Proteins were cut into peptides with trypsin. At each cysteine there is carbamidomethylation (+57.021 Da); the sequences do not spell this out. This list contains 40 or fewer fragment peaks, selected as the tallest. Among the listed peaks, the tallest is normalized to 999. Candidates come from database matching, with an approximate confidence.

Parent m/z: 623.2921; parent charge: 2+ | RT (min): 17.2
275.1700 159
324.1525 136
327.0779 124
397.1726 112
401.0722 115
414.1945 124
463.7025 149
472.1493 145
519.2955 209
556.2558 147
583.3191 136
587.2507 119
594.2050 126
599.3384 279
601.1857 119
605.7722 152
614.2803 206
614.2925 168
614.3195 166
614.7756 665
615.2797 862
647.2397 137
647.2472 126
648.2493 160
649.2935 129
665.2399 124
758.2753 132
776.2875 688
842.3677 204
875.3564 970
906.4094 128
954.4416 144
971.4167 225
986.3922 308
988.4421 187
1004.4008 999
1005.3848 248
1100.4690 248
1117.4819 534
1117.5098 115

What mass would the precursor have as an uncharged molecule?
1244.570 Da, from (m/z − 1.00728) × 2.

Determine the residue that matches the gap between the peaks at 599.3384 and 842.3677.
Measured gap 243.0293 versus residue mass 243.0297: a match to tyrosine (Y) with phosphorylation.

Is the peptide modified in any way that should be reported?
Yep: phosphorylation on Y6.

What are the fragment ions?
275.17 y2; 472.15 int VEY[Phospho]; 599.34 b5; 614.29 prec-H2O++; 614.78 prec-NH3++; 615.28 prec-NH3++ isotope; 647.25 y4; 758.28 y5-H2O; 776.29 y5; 842.37 b6; 875.36 y6; 971.42 b7; 986.39 y7-H2O; 1004.40 y7; 1100.47 y8-NH3; 1117.48 y8

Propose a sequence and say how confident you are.
KLEVEY[Phospho]EQK [99%]

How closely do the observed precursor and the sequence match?
The calculated m/z equals 623.2918; accordingly, the error equals +0.5 ppm.